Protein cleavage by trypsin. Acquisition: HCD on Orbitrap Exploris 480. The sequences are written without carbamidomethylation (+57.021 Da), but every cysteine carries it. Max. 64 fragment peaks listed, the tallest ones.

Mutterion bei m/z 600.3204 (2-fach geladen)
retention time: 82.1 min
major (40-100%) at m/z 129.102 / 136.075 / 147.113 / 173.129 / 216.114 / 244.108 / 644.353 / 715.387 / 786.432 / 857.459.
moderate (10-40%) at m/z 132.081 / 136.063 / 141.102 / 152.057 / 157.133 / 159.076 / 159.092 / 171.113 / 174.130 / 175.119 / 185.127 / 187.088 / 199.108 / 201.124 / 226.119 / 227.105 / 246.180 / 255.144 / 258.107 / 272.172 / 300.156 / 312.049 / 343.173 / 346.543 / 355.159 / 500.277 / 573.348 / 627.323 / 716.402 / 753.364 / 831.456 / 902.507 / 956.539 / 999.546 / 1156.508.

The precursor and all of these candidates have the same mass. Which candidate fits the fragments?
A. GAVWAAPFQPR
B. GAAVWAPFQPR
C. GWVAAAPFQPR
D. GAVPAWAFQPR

Choice C, GWVAAAPFQPR.

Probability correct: 0.99
Interpreted peaks: y_1 (175.119), y_2 (272.172), y_5 (644.353), y_6 (715.387), y_7 (786.432), y_8 (857.459), y_9 (956.539), b_2 (244.108), b_3 (343.173), y_2-17 (255.144), y_5-17 (627.323), a_2 (216.114), int VA (171.113), int QP (226.119), immonium W (159.092)